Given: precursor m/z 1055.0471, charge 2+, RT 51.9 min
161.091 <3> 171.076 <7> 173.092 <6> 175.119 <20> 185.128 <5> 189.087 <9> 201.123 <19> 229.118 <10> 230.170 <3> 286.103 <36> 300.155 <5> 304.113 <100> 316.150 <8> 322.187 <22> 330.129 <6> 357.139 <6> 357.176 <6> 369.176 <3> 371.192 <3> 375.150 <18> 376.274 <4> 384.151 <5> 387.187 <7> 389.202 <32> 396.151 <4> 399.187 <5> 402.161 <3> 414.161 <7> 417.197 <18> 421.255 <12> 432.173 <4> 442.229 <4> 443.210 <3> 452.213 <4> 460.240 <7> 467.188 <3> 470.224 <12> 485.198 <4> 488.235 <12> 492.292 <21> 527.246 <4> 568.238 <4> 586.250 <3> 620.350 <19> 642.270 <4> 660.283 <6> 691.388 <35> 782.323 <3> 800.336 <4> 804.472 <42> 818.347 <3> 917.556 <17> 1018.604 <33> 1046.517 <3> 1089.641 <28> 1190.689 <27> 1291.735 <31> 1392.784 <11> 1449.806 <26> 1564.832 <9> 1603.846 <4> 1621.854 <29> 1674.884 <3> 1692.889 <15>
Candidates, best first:
1. TSDIAGDGTTTATILAQAVFR [high, 99%]
Modified residues: none; Precursor error: +2.2 ppm; Share of listed intensity explained: 90%; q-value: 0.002; From protein: Chaperonin GroEL (groL, A0A6P1ZMB9); Position in protein: 80-100; Observed mass: 2108.080 Da
Annotated peaks: a2 161.09, b2-H2O 171.08, internal TA 173.09, y1 175.12, internal IA 185.13, b2 189.09, internal DI-CO 201.12, internal DI 229.12, b3-H2O 286.10, internal DIA 300.16, b3 304.11, internal SDI 316.15, y2 322.19, internal DIAG 357.18, internal DGTT 375.15, internal SDIA 387.19, a4 389.20, b4-H2O 399.19, b4 417.20, y3 421.26, a5 460.24, b5-H2O 470.22, b5 488.24, y4 492.29, b6-H2O 527.25, y5 620.35, b7-H2O 642.27, b7 660.28, y6 691.39, b9-H2O 800.34, y7 804.47, b9 818.35, y8 917.56, y9 1018.60, y10 1089.64, y11 1190.69, y12 1291.74, y13 1392.78, y14 1449.81, y15 1564.83, y16-H2O 1603.85, y16 1621.85, y17-H2O 1674.88, y17 1692.89

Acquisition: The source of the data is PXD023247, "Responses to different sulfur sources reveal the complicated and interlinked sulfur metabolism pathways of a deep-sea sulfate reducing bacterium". The sample material stems from Oceanidesulfovibrio marinus. Experimental condition: run type: fraction series; strain: CS1; material: cells. Digested with trypsin. Fragment spectra were generated by HCD and measured on Q Exactive Plus.